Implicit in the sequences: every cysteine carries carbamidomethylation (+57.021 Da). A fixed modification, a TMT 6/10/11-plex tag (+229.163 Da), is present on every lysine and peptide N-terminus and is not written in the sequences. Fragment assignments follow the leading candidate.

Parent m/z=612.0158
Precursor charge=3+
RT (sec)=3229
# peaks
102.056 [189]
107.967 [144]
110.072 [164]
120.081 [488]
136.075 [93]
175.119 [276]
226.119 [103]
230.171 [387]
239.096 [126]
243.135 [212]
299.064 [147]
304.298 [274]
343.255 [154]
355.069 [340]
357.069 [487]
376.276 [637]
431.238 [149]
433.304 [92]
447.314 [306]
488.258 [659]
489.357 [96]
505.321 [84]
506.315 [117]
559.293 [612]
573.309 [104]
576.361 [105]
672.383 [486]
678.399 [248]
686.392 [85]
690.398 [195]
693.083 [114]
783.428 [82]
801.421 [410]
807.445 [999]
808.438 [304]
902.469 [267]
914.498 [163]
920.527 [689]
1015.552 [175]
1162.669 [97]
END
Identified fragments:
y1 +R	175.119
y4 +NAA	431.238
y5 +G	488.258
y6 +A	559.293
y7 +L	672.383
y8 +E	801.421
y9 +L	914.498
b2 +YL	506.315
b4 +TA	678.399
b5 +E	807.445
b6 +I	920.527
b8 +LE	1162.669
EI internal	243.135
immonium E	102.056
immonium Y	136.075
cleaved tag	230.171
Sequence: YLTAEILELAGNAAR - firm
PTMs: only the fixed ones
Formula: C79[13C]4H137N20[15N]O25
Matched intensity: 53%
Cleavages seen: 10 of 14
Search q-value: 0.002
Neutral mass: 1833.026 Da
Specificity: one end was not made by the enzyme
Order not fixed by the main ion series: Y1-L2, T3-A4, N12-A14

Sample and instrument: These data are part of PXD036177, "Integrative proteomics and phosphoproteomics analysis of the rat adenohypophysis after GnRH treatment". The specimen is from Rattus norvegicus. Conditions of this sample: material: adenohypophysis; multiplexed conditions: negative control and GnRH (gonadorelin) treated. Proteins were cut into peptides with trypsin. Mass spectrometer: Q Exactive HF. Fragmentation method: HCD.